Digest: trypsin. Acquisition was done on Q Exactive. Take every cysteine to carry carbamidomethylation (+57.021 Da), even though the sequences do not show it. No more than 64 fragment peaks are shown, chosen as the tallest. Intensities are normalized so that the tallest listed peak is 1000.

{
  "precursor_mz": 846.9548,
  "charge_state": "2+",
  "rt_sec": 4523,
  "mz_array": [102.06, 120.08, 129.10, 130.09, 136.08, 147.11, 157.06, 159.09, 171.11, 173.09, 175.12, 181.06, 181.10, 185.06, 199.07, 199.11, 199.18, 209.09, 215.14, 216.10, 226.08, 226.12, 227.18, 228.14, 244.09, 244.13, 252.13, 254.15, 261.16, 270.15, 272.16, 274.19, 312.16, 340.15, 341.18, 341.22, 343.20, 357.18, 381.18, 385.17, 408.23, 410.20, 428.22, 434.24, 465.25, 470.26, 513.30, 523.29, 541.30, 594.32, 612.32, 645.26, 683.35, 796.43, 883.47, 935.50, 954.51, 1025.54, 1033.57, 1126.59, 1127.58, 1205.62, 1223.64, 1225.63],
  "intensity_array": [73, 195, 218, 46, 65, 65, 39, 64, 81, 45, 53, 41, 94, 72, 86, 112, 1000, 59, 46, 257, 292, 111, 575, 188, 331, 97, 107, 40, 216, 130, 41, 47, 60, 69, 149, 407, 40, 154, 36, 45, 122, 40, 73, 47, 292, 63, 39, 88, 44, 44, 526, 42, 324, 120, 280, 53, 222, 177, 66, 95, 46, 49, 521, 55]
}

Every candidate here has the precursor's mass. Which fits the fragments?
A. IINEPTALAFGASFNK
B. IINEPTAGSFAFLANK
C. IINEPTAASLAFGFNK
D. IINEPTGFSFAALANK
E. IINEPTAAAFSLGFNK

C, peptide IINEPTAASLAFGFNK. Matching b and y ions: 11 for A, 11 for B, 15 for C, 9 for D and 13 for E.

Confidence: 99%
Ion assignments: {"199.18": "a2", "227.18": "b2", "612.32": "y5", "1223.64": "y12", "341.22": "b3", "244.09": "int NE", "683.35": "y6", "465.25": "y4", "226.08": "int NE-H2O", "883.47": "y8", "216.10": "int NE-CO", "954.51": "y9", "129.10": "y1-H2O", "261.16": "y2", "120.08": "immonium F", "228.14": "int IN", "1025.54": "y10", "357.18": "int INE", "341.18": "int PTAA", "270.15": "int PTA", "408.23": "y3", "796.43": "y7", "199.11": "int PT", "252.13": "int PTA-H2O", "244.13": "y2-NH3", "1126.59": "y11", "181.10": "int PT-H2O", "171.11": "int PT-CO", "102.06": "immonium E", "428.22": "int PTAAS", "147.11": "y1", "470.26": "b4", "130.09": "y1-NH3", "173.09": "int TA", "541.30": "int PTAASL", "272.16": "int ASL", "343.20": "int AASL", "254.15": "int ASL-H2O"}